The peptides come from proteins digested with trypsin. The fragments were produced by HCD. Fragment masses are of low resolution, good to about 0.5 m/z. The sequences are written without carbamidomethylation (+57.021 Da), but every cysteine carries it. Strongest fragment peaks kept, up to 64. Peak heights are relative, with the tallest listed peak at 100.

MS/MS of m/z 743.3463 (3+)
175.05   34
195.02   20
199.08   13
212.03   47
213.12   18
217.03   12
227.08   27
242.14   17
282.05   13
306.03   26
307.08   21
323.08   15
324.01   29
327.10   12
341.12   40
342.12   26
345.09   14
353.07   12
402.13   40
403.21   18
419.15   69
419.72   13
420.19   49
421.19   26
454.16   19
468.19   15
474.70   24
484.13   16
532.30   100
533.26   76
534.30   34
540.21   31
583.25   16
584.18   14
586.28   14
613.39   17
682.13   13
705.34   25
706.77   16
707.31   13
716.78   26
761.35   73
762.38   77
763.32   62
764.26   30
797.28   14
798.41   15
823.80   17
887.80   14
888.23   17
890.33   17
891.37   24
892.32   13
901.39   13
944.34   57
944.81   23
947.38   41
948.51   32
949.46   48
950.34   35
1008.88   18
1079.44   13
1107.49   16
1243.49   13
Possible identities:
1) NPELQVDFGTGTGEGGDIPFR and a sodium ion in place of a proton (+21.982 Da), position not fixed by the fragments (90%)
Neutral mass: 2227.017 Da
Ions assigned: 175.05 [y1], 195.02 [b2-NH3], 212.03 [b2], 323.08 [b3-H2O], 324.01 [b3-NH3 or y5++], 341.12 [b3], 402.13 [y3-NH3], 419.15 [y3], 454.16 [b4], 532.30 [y4], 761.35 [y7], 823.80 [y16++], 888.23 [y17++], 890.33 [y8], 944.34 [y18++], 947.38 [y9], 948.51 [y9 13C], 1008.88 [y19++]